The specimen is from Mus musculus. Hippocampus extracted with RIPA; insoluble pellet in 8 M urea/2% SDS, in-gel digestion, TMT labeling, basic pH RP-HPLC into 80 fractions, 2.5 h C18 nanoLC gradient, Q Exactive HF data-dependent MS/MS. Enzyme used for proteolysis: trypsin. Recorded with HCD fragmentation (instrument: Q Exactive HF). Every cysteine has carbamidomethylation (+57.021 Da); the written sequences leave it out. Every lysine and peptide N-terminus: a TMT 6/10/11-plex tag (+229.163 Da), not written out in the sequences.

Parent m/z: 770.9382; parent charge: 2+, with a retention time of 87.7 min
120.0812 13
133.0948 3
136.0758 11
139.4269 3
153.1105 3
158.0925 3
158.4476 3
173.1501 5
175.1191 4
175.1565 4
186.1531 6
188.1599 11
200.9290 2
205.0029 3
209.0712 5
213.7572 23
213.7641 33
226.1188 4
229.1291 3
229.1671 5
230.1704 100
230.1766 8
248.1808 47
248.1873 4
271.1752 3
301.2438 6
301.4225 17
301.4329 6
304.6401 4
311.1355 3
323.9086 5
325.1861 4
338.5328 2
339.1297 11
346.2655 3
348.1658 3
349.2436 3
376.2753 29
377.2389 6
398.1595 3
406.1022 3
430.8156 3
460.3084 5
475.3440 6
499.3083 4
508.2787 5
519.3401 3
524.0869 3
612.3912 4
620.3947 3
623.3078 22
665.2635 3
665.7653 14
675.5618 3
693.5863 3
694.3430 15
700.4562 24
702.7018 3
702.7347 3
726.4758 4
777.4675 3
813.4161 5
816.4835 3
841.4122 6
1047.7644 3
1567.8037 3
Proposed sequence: FMDAFPQVK - firm
Mods: only the fixed ones
Formula: C67[13C]8H115N13[15N]2O17S
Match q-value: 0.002
Stretches of unproven order: P6-Q7
Explained peaks:
120.0812  imm(F)
230.1704  intact tag
325.1861  PQV internal
349.2436  a1
376.2753  y1
377.2389  b1
475.3440  y2
508.2787  b2
623.3078  b3
694.3430  b4
700.4562  y4
813.4161  a5
841.4122  b5